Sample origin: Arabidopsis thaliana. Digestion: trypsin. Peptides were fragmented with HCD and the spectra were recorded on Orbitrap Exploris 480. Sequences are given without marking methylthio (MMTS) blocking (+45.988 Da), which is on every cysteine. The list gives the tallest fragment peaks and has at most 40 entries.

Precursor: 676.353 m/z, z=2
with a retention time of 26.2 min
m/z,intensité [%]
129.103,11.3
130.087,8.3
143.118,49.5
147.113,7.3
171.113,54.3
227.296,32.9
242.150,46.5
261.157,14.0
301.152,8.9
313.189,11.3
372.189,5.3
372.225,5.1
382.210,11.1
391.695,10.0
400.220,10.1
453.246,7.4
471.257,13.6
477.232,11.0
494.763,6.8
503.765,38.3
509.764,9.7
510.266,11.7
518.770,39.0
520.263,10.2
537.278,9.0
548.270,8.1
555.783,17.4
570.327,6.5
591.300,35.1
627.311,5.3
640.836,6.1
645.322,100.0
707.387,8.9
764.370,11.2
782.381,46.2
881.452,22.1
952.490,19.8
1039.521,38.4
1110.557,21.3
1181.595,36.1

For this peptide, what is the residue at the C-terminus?
Lysine, i.e. K.

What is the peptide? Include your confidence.
AVAASAVHPASEGGK
ID confidence: 99%

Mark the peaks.
645.322 is y7+, 171.113 is b2+, 143.118 is a2+, 242.150 is b3+, 782.381 is y8+, 1039.521 is y11+, 1181.595 is y13+, 591.300 is y13++, 881.452 is y9+, 1110.557 is y12+, 952.490 is y10+, 555.783 is y12++, 261.157 is y3+, 471.257 is b6+, 313.189 is b4+, 129.103 is y1-H2O+, 764.370 is y8-H2O+, 382.210 is b5-H2O+, 477.232 is y5+, 520.263 is y11++, 400.220 is b5+, 391.695 is y8++, 537.278 is b12-H2O++, 301.152 is int AASA, 707.387 is b8+, 130.087 is y1-NH3+, 548.270 is y6+, 453.246 is b6-H2O+, 147.113 is y1+, 570.327 is b7+, 640.836 is y14++, 627.311 is y7-H2O+, 372.189 is y4-H2O+, 372.225 is a5+

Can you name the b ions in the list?
b2, b3, b4, b5, b6, b7 and b8.

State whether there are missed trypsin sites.
No site was missed.